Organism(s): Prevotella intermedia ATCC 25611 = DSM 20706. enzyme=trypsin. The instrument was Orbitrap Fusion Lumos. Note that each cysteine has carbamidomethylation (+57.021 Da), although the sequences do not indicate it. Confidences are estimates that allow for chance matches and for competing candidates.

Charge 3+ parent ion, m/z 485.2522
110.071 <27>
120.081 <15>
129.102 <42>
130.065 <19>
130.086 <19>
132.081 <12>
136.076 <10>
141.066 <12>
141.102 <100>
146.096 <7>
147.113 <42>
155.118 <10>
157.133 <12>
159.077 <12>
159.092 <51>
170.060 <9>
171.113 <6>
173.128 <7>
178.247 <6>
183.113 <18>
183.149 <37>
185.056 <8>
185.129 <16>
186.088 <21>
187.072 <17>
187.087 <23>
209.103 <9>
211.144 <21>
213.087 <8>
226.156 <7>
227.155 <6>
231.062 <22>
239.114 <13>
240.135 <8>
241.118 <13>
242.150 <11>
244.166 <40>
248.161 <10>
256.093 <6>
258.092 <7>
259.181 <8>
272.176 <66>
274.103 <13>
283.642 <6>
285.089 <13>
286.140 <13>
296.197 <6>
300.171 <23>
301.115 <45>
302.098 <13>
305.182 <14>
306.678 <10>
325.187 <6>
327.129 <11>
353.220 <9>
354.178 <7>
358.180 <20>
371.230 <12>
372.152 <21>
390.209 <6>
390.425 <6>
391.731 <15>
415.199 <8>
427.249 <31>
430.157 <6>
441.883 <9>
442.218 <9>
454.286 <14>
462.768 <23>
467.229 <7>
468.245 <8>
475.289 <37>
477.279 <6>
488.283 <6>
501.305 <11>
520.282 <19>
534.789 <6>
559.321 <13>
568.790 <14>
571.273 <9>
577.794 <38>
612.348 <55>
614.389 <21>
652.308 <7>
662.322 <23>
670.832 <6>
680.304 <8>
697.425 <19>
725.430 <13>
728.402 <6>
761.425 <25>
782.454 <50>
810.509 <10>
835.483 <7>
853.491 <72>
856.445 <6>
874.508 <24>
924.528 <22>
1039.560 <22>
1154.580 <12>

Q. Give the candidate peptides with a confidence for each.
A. LWDDAAGIHGLGTK
Chance of being right: 99%

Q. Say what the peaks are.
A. 110.071 -> immonium H, 129.102 -> y1-H2O, 130.086 -> y1-NH3, 141.066 -> int GT-H2O, 147.113 -> y1, 159.077 -> int GT, 159.092 -> immonium W, 171.113 -> int GI, 187.072 -> int DA, 231.062 -> int DD, 242.150 -> int AGI, 248.161 -> y2, 272.176 -> a2, 300.171 -> b2, 302.098 -> int DDA, 305.182 -> y3, 306.678 -> y6++, 391.731 -> y8++, 415.199 -> b3, 427.249 -> y9++, 462.768 -> y10++, 475.289 -> y5, 520.282 -> y11++, 568.790 -> y12-H2O++, 577.794 -> y12++, 612.348 -> y6, 662.322 -> y13-NH3++, 670.832 -> y13++, 725.430 -> y7, 782.454 -> y8, 835.483 -> y9-H2O, 853.491 -> y9, 924.528 -> y10, 1039.560 -> y11, 1154.580 -> y12

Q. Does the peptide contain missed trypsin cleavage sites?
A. No.

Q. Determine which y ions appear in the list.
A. y1, y2, y3, y5, y6, y7, y8, y9, y10, y11, y12 and y13.